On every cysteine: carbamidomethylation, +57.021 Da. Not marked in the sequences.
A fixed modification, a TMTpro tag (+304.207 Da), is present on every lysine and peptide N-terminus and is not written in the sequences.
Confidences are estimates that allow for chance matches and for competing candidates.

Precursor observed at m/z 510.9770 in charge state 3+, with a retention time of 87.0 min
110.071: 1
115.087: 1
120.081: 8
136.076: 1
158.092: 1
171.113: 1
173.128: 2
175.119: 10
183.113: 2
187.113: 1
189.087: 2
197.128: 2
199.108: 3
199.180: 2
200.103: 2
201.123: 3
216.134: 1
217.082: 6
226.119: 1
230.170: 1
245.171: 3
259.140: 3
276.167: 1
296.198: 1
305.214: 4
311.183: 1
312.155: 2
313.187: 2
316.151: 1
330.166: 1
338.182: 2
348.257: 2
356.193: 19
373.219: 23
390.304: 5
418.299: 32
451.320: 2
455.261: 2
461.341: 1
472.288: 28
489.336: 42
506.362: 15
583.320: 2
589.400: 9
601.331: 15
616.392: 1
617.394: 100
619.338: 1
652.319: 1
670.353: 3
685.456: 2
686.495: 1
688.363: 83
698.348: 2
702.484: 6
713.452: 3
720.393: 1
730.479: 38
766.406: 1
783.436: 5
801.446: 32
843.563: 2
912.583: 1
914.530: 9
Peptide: LAQLLSEVPTR - 99%
Modifications: only the fixed ones; Formula: C62[13C]7H120N16[15N]2O20; Calculated mass: 1529.9102 Da; Precursor error: -0.7 ppm; Share of listed intensity explained: 90%
Peak assignments: 158.09 = y(1)-NH3; 171.11 = internal PT-CO; 173.13 = internal LS-CO; 175.12 = y(1); 183.11 = internal LS-H2O; 187.11 = y(3)++; 189.09 = internal SE-CO; 197.13 = internal VP; 199.11 = internal PT; 200.10 = internal AQ; 201.12 = internal LS; 217.08 = internal SE; 259.14 = y(2)-NH3; 276.17 = y(2); 305.21 = tag ion; 312.16 = internal LSE-H2O; 313.19 = internal AQL; 316.15 = internal SEV; 330.17 = internal LSE; 356.19 = y(3)-NH3; 373.22 = y(3); 390.30 = a(1); 418.30 = b(1); 455.26 = y(4)-NH3; 461.34 = a(2); 472.29 = y(4); 489.34 = b(2); 583.32 = y(5)-H2O; 589.40 = a(3); 601.33 = y(5); 617.39 = b(3); 670.35 = y(6)-H2O; 688.36 = y(6); 702.48 = a(4); 713.45 = b(4)-NH3; 730.48 = b(4); 783.44 = y(7)-H2O; 801.45 = y(7); 843.56 = b(5); 912.58 = b(6)-H2O; 914.53 = y(8)

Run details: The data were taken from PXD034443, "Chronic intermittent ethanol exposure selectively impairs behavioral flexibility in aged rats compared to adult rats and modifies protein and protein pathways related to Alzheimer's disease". Sample organism: Rattus norvegicus. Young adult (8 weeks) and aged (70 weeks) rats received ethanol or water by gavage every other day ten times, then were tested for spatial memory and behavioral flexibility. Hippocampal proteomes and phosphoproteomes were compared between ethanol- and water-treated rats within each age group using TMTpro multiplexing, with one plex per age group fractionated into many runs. Recorded for this sample: material: hippocampus; time: young adult (8 weeks old at start); tmt mix: ethanol gavage and water gavage rats; fraction: 14. The proteins underwent trypsin digestion. These spectra were measured on Q Exactive HF.